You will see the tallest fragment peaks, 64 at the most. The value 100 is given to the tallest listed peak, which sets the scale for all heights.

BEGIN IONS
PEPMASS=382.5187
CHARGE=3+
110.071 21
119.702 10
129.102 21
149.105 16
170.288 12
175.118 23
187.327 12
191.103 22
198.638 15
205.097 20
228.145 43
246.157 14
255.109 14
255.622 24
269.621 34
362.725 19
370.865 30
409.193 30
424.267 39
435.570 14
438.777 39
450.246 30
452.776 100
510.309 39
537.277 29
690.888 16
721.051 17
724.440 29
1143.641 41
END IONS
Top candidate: DRHEASGFAR
Reliability: near certain
Modifications: none | Theoretical neutral mass: 1144.5374 Da | Precursor mass error: -2.7 ppm | Share of listed intensity explained: 33% | Bond coverage: 6 of 9 | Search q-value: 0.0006 | Species: Homo sapiens | Neutral mass: 1144.534 Da | Stretches of unproven order: D1-H3, G7-F8
Ion assignments: 110.07 [imm. H], 175.12 [y1], 205.10 [b3++], 228.15 [y2-H2O], 246.16 [y2], 255.11 [b2-NH3], 269.62 [b4++], 409.19 [b3], 450.25 [y4], 537.28 [y5]

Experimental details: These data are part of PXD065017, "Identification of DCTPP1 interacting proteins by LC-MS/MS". The sample material stems from Homo sapiens. The study identifies proteins interacting with DCTPP1 in a human first-trimester extravillous trophoblast cell line, to explain how DCTPP1 protects against oxidative stress and apoptosis. HA-tagged DCTPP1 was immunoprecipitated with anti-HA beads and compared with control immunoprecipitates, three replicates each, by label-free LC-MS/MS. Sample details: strain: HTR-8/SVneo; material: cell lysate; treatment: anti-HA immunoprecipitation; extract: anti-HA immunoprecipitate, in-gel tryptic digest. Enzymatic digestion was performed using trypsin. Instrument used: Orbitrap Eclipse. The software merged each recognised isotope cluster into one peak at charge 1.